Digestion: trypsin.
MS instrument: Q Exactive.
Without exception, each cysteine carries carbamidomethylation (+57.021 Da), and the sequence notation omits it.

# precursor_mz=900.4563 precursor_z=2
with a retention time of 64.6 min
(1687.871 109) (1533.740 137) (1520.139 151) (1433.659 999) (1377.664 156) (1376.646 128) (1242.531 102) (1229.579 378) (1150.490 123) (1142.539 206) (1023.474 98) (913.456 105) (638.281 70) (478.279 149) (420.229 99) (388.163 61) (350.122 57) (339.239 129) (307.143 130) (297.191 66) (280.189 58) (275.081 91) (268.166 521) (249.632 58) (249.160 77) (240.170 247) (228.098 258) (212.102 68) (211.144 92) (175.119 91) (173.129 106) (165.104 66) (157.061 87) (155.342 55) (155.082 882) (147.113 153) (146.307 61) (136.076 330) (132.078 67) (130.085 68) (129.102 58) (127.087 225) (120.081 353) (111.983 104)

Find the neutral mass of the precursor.
1798.898 Da [(m/z − 1.00728) × 2].

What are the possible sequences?
GPLVGFSTEAFSEGFVR, 0.99

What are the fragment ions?
y13 1433.659; b2 155.082; b3 268.166; y11 1229.579; F immonium 120.081; a3 240.170; a2 127.087; y10 1142.539; y4 478.279; y12 1376.646; int. PL 211.144; y1 175.119

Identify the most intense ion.
m/z 1433.659 is due to y13, that is, the last 13 residues (GFSTEAFSEGFVR), charge 1+.

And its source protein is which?
Heat shock protein 34 (TPE_0785, S6A362, Treponema pedis), residues 89 to 105.